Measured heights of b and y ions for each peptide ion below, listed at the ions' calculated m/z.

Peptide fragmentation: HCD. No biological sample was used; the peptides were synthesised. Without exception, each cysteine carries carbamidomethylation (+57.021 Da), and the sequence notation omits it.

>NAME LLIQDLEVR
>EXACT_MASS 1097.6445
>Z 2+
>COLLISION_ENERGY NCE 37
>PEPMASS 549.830
1. 175.119 (25) y1
2. 227.175 (77) b2
3. 258.661 (1) y4++
4. 274.187 (52) y2
5. 340.259 (2) b3
6. 380.203 (2) y6++
7. 403.230 (11) y3
8. 436.745 (2) y7++
9. 468.318 (1) b4
10. 516.314 (61) y4
11. 583.345 (1) b5
12. 631.341 (68) y5
13. 759.400 (100) y6
14. 872.484 (98) y7
15. 985.568 (14) y8

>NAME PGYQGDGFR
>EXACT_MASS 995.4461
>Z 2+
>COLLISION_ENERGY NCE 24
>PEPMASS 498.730
1. 155.081 (50) b2
2. 175.119 (9) y1
3. 318.145 (35) b3
4. 322.187 (1) y2
5. 340.162 (2) y6++
6. 379.209 (51) y3
7. 421.693 (12) y7++
8. 446.203 (33) b4
9. 494.236 (12) y4
10. 503.225 (2) b5
11. 551.257 (93) y5
12. 618.252 (32) b6
13. 675.273 (2) b7
14. 679.316 (60) y6
15. 822.342 (2) b8
16. 842.379 (50) y7
17. 899.401 (100) y8

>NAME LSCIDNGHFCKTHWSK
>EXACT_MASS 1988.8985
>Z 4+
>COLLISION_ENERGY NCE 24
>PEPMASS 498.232
1. 147.113 (8) y1
2. 201.123 (26) b2
3. 234.145 (2) y2
4. 361.154 (3) b3
5. 420.224 (4) y3
6. 467.888 (11) y11+++
7. 474.238 (2) b4
8. 506.230 (10) y12+++
9. 543.925 (25) y13+++
10. 547.266 (3) y8++
11. 557.283 (2) y4
12. 589.265 (3) b5
13. 597.268 (100) y14+++
14. 626.279 (81) y15+++
15. 644.306 (3) y10++
16. 658.331 (2) y5
17. 701.328 (11) y11++
18. 758.841 (37) y12++
19. 815.383 (35) y13++

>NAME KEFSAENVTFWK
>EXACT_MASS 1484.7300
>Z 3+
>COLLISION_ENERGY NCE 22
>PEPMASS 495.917
1. 147.113 (7) y1
2. 240.634 (1) y3++
3. 258.145 (1) b2
4. 282.145 (1) b5++
5. 291.158 (8) y4++
6. 333.192 (9) y2
7. 340.692 (5) y5++
8. 346.666 (8) b6++
9. 397.713 (6) y6++
10. 403.688 (14) b7++
11. 405.213 (5) b3
12. 453.222 (10) b8++
13. 462.235 (2) y7++
14. 480.261 (35) y3
15. 492.245 (9) b4
16. 503.746 (6) b9++
17. 541.269 (1) y9++
18. 563.282 (31) b5
19. 581.308 (100) y4
20. 614.803 (1) y10++
21. 670.320 (1) b11++
22. 680.377 (17) y5
23. 692.325 (23) b6
24. 794.420 (20) y6
25. 806.368 (50) b7
26. 905.436 (6) b8
27. 923.462 (2) y7
28. 1006.484 (1) b9

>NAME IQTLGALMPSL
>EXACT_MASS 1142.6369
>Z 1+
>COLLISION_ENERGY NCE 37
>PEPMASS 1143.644
1. 219.134 (9) y2
2. 242.150 (100) b2
3. 316.187 (42) y3
4. 343.198 (66) b3
5. 447.227 (5) y4
6. 456.282 (22) b4
7. 584.340 (11) b6

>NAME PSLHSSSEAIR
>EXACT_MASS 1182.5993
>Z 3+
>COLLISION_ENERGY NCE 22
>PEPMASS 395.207
1. 175.119 (16) y1
2. 185.092 (5) b2
3. 218.121 (20) b4++
4. 261.637 (29) b5++
5. 288.161 (5) y5++
6. 288.203 (10) y2
7. 305.153 (26) b6++
8. 331.677 (5) y6++
9. 348.669 (8) b7++
10. 359.240 (34) y3
11. 375.193 (12) y7++
12. 413.190 (18) b8++
13. 435.235 (26) b4
14. 443.723 (33) y8++
15. 448.709 (4) b9++
16. 488.283 (27) y4
17. 500.265 (23) y9++
18. 543.781 (100) y10++
19. 575.315 (45) y5
20. 662.347 (25) y6
21. 749.379 (16) y7

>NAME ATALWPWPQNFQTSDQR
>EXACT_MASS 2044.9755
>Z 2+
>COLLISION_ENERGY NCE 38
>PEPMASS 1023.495
1. 173.092 (9) b2
2. 175.119 (9) y1
3. 244.129 (24) b3
4. 303.178 (100) y2
5. 357.213 (17) b4
6. 418.204 (3) y3
7. 505.237 (6) y4
8. 543.293 (15) b5
9. 562.260 (1) y9++
10. 606.284 (11) y5
11. 610.786 (8) y10++
12. 640.345 (5) b6
13. 703.826 (1) y11++
14. 734.343 (7) y6
15. 881.411 (9) y7
16. 995.454 (12) y8
17. 1123.513 (5) y9
18. 1220.565 (60) y10
19. 1406.645 (6) y11
20. 1503.698 (45) y12
21. 1689.777 (2) y13